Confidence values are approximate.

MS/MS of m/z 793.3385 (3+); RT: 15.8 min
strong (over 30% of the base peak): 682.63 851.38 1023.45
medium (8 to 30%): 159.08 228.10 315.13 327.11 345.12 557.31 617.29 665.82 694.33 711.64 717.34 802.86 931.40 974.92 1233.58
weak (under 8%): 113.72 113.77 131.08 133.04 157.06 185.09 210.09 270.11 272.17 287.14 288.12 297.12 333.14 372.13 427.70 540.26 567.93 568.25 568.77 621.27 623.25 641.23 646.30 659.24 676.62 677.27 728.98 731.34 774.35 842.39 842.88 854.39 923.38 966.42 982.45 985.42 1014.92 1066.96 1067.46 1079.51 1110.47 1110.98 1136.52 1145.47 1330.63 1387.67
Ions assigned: 272.17 [y2]; 557.31 [y5]; 717.34 [y6]; 854.39 [y7]; 427.70 [y7++]; 982.45 [y9]; 1079.51 [y10]; 540.26 [y10++]; 1136.52 [y11]; 568.77 [y11++]; 1233.58 [y12]; 617.29 [y12++]; 1330.63 [y13]; 665.82 [y13++]; 1387.67 [y14]; 694.33 [y14++]; 774.35 [y15++]; 802.86 [y16++]; 851.38 [y17++]; 931.40 [y18++]; 974.92 [y19++]; 1023.45 [y20++]; 1066.96 [y21++]; 711.64 [y21+++]; 1110.47 [y22++]; 159.08 [b2]; 333.14 [b4]; 677.27 [b7]; 842.39 [y17-H2O++]; 842.88 [y17-NH3++]; 966.42 [y19-NH3++]; 1014.92 [y20-NH3++]; 1145.47 [y23-NH3++]; 228.10 [b3-H2O]; 315.13 [b4-H2O]; 659.24 [b7-H2O]; 131.08 [a2]; 185.09 [int(SP)]; 327.11 [int(PSC[Carbamidomethyl]-H2O)]; 345.12 [int(PSC[Carbamidomethyl])]; 372.13 [int(PGC[Carbamidomethyl]G)]; 133.04 [immonium C(cam)]; 1067.46 [y21++ M+1]; 1110.98 [y22++ M+1]
Best candidate: ASSSPSC[Carbamidomethyl]PGC[Carbamidomethyl]GPPGPGAHC[Carbamidomethyl]PSTPR
Assignment confidence: 99%
Runners-up: none found
Error: -2.6 ppm
Intensity explained: 80%
Bond coverage: 18 of 23
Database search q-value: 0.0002
Protein match: 5'-nucleotidase domain containing 2 (Nt5dc2, A0A2I3BR81)
Location: 25-48
Organism: Mus musculus
Neutral mass: 2376.994 Da
Specificity: one end was not made by the enzyme

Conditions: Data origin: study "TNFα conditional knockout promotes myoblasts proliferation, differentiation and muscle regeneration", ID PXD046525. organism=Mus musculus. Sample details: material: primary myoblasts; genotype: floxed control (Tnf flox); time: 2 days differentiation; extract: cytoplasmic protein fraction. Peptides were generated by digestion with trypsin. Setup: Orbitrap Exploris 480, HCD.